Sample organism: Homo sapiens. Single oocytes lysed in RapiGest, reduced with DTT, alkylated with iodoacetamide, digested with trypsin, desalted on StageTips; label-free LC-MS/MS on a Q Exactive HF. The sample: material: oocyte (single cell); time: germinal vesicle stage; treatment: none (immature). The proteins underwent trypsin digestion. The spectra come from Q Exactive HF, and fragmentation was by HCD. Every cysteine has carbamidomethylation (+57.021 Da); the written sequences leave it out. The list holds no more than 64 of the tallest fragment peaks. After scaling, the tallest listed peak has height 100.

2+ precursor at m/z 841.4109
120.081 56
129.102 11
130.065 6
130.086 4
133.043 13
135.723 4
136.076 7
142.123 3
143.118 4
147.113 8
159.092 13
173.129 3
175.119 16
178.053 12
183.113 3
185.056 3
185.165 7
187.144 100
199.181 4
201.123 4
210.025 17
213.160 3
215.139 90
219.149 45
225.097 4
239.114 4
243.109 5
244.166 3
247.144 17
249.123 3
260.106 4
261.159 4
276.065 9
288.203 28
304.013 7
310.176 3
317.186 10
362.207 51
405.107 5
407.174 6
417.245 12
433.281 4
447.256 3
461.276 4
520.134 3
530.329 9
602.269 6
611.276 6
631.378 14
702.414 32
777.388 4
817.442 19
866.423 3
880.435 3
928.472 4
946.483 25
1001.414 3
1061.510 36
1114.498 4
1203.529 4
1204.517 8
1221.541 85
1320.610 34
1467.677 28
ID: TIFVCDEDATLELR
Chance of being right: 0.99
PTMs: only the fixed ones; Molecular formula: C72H116N18O26S; Theoretical neutral mass: 1680.8029 Da; Intensity explained: 82%; Source protein: Glucosamine-6-phosphate deaminase 2 (GNPDA2, Q8TDQ7); Measured neutral mass: 1680.807 Da
What each peak is: F immonium 120.081, C(cam) immonium 133.043, y1 175.119, a2 187.144, b2 215.139, int(FV-CO) 219.149, int(FV) 247.144, int(VC) 260.106, int(IF) 261.159, int(CD) 276.065, y2 288.203, b3 362.207, int(CDE) 405.107, int(FVC) 407.174, y3 417.245, a4 433.281, b4 461.276, int(CDED) 520.134, y4 530.329, y10-H2O^2 602.269, y10^2 611.276, y5 631.378, y6 702.414, y7 817.442, y8-H2O 928.472, y8 946.483, y9 1061.510, y10-H2O 1203.529, y10-NH3 1204.517, y10 1221.541, y11 1320.610, y12 1467.677